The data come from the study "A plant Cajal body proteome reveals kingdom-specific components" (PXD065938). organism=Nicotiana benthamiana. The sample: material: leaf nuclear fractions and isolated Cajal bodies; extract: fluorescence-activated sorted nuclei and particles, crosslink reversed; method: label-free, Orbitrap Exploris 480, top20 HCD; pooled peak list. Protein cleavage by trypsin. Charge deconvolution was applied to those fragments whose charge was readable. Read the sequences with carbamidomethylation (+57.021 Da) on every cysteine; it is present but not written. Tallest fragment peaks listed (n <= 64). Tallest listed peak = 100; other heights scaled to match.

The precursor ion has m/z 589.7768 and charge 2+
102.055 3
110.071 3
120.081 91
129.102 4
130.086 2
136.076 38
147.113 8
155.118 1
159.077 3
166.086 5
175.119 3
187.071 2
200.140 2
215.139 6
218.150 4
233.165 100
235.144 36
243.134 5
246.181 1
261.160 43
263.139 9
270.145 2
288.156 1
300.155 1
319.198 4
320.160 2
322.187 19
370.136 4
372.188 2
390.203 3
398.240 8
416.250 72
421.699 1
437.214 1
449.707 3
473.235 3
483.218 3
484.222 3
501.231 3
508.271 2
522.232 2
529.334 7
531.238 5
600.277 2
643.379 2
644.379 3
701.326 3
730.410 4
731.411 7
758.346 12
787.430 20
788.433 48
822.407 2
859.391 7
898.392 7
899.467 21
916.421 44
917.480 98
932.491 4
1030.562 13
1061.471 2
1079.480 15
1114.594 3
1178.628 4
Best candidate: VYGTGTYDFR
Confidence: near certain, 99%
PTMs: none
Molecular formula: C54H75N13O17
Calculated monoisotopic mass: 1177.5404 Da
Mass error: -1.1 ppm
Matched intensity: 35%
Cleavages seen: 9 of 9
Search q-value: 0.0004
Order not fixed by the main ion series: none
Fragment assignments:
120.081	immonium F
916.421	y8+
136.076	immonium Y
235.144	a2+
322.187	y2+
1079.480	y9+
758.346	y6+
263.139	b2+
859.391	y7+
531.238	y9-H2O++
175.119	y1+
449.707	y8-H2O++
701.326	y5+
320.160	b3+
1061.471	y9-H2O+
600.277	y4+
437.214	y3+